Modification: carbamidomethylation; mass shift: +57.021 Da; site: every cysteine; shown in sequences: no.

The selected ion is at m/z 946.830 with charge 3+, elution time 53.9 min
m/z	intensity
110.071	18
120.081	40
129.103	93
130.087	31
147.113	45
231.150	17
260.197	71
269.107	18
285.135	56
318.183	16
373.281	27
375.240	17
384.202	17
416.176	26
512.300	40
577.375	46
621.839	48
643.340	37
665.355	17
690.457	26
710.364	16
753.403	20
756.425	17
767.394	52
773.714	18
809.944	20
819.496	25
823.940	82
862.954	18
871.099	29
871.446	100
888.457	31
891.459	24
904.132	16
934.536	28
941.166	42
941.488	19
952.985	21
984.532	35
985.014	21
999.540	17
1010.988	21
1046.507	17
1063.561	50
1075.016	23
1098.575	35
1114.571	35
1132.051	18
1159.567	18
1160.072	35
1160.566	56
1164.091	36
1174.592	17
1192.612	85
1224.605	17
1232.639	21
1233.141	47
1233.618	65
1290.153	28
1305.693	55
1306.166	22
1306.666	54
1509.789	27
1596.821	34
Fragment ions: y1 +K at 147.11, y2 +L at 260.20, y3 +I at 373.28, y5 +GF at 577.38, y6 +L at 690.46, y7 +E at 819.50, y8 +D at 934.54, y9 +E at 1063.56, y10 +E at 1192.61, y11 +I at 1305.69, y13 +GF at 1509.79, y14 +S at 1596.82, y15++ +K at 862.95, y17++ +KD at 984.53, y19++ +LD at 1098.58, y20++ +M at 1164.09, y21++ +H at 1232.64, y22++ +F at 1306.17, y23+++ +V at 904.13, b3 +KVF at 375.24, b4 +H at 512.30, b5 +M at 643.34, b6 +L at 756.43, b7 +D at 871.45, b8 +K at 999.54, b9 +D at 1114.57, b10++ +K at 621.84, b11++ +S at 665.36, b13++ +GF at 767.39, b14++ +I at 823.94, b15++ +E at 888.46, b16++ +E at 952.99, b18++ +DE at 1075.02, b20++ +LG at 1160.07, b21++ +F at 1233.62, b22++ +I at 1290.15, y1-H2O at 129.10, y1-NH3 at 130.09, y10-H2O at 1174.59, b21-H2O++ at 1224.61, precursor-NH3+++ at 941.17, internal HM at 269.11, internal FH at 285.14, internal GFI at 318.18, internal VFH at 384.20, internal FHM at 416.18, immonium H at 110.07, immonium F at 120.08, b20++ 13C at 1160.57, y21++ 13C at 1233.14, y22++ 13C at 1306.67
Suggested sequence: KVFHMLDKDKSGFIEEDELGFILK
Confidence in the match: 99%
PTMs: none | Chemical formula: C131H204N30O38S | Theoretical neutral mass: 2837.4674 Da | From protein: Parvalbumin alpha (PVALB, P20472) | Protein positions: 46-69 | Taxon: Homo sapiens | Stretches of unproven order: G12-F13

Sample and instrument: The sample was obtained from Homo sapiens. The proteins underwent trypsin digestion. Fragmentation | HCD.